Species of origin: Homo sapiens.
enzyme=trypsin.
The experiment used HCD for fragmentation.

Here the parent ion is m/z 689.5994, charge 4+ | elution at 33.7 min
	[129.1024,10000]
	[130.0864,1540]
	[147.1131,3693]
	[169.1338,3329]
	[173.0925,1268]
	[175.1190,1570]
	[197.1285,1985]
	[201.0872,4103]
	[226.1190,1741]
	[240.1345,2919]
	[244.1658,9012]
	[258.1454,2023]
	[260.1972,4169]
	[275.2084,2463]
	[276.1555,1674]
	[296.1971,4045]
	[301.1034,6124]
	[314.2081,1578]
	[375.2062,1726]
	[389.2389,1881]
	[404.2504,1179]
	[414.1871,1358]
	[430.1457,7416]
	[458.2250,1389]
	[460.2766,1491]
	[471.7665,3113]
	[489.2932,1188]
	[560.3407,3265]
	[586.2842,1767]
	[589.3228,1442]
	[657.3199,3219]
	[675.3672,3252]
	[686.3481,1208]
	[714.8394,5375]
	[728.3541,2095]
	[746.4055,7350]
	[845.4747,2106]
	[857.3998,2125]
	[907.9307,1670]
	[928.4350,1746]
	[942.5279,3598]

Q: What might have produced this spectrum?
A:
1. KDDVQAAEAEANKKDEAPVADGVEKK	very high

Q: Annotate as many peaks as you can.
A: y1-H2O at 129.1024, y7 at 746.4055, y1 at 147.1131, y9 at 942.5279, y5 at 560.3407, y6 at 675.3672, b6 at 657.3199, y9^2 at 471.7665, y2 at 275.2084, b8 at 857.3998, y8 at 845.4747, b7 at 728.3541, b5 at 586.2842, b9 at 928.4350, b2-H2O at 226.1190, y1-NH3 at 130.0864, b4 at 458.2250, y3 at 404.2504